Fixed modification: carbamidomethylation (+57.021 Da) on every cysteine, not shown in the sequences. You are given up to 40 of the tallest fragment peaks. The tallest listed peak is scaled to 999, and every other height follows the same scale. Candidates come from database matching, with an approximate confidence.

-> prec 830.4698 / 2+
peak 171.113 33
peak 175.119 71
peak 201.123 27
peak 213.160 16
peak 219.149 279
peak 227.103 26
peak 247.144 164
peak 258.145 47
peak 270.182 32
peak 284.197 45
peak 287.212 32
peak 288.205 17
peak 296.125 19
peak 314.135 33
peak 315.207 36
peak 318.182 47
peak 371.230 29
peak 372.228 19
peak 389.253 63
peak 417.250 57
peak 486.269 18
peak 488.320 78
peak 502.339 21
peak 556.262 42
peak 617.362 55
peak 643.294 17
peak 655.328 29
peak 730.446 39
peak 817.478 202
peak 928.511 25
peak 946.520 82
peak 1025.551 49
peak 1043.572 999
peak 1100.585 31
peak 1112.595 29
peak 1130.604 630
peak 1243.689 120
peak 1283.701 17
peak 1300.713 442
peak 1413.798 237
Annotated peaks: 175.119 y_1; 288.205 y_2; 389.253 y_3; 488.320 y_4; 730.446 y_6; 817.478 y_7; 946.520 y_8; 1130.604 y_10; 1243.689 y_11; 1300.713 y_12; 1413.798 y_13; 247.144 b_2; 417.250 b_4; 617.362 b_6; 1043.572 b_10; 372.228 y_3-NH3; 928.511 y_8-H2O; 1112.595 y_10-H2O; 219.149 a_2; 171.113 int(LG); 201.123 int(LS); 213.160 int(VL); 227.103 int(PE); 258.145 int(GLS); 270.182 int(VLG); 284.197 int(LGL); 296.125 int(SPE-H2O); 314.135 int(SPE); 371.230 int(LGLS); 556.262 int(PESLE); 655.328 int(PESLEV)
Suggested sequence: FVLGLSPESLEVTLR
P(correct): 0.99
Calculated monoisotopic mass: 1658.9243 Da
Mass error: +0.4 ppm
Protein match: FAD-binding PCMH-type domain-containing protein (g.35130, A0A1B6GZG4)
Residues: 549-563
Observed mass: 1658.925 Da

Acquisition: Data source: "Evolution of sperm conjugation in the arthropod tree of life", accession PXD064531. Digestion was done with trypsin. Spectra from Orbitrap Fusion Lumos.